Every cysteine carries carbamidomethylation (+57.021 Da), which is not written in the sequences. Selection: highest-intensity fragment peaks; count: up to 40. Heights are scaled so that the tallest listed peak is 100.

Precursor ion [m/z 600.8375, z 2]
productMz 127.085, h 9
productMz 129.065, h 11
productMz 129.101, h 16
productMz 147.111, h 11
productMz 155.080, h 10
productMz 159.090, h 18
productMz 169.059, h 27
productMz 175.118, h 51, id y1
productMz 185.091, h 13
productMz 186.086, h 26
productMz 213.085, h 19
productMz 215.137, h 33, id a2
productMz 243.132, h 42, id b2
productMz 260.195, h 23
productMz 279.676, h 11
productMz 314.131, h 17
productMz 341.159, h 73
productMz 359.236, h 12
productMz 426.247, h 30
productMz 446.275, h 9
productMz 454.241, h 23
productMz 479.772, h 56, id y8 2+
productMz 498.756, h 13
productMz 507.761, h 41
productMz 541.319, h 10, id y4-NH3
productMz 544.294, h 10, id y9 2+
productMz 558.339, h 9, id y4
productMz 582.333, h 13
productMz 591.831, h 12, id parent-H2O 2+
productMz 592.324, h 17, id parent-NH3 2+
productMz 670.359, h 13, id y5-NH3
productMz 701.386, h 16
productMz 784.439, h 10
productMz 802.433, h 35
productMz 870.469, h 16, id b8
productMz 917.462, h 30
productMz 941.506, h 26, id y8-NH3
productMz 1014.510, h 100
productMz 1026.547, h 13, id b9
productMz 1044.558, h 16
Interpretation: LEASIENLRR
ID confidence: 0.99
Mods: none
Chemical formula: C50H89N17O17
Monoisotopic mass: 1199.6622 Da
Matched intensity: 33%
Cleavages seen: 5 of 9
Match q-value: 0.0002
From protein: Ras GTPase-activating-like protein IQGAP2 (IQGAP2, Q13576)
Residues: 1044-1053
Protein's organism: Homo sapiens
Neutral mass: 1199.660 Da
Residues whose order the peaks leave open: A3-E6, N7-L8
Apparently also in the isolation window: GQPDTVQDALR (2+, m/z 600.30): b2 186.09, y3 359.24, y6 701.39, y7 802.43, y8 917.46, y9 1014.51

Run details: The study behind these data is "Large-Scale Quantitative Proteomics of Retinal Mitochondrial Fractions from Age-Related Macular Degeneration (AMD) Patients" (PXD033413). Derived from Homo sapiens. Recorded for this sample: material: retinal pigment epithelium, organelle-enriched fraction; clinical group: no AMD (Minnesota Grading System stage 1). The peptides come from proteins digested with trypsin. Acquisition instrument: Orbitrap Fusion Lumos.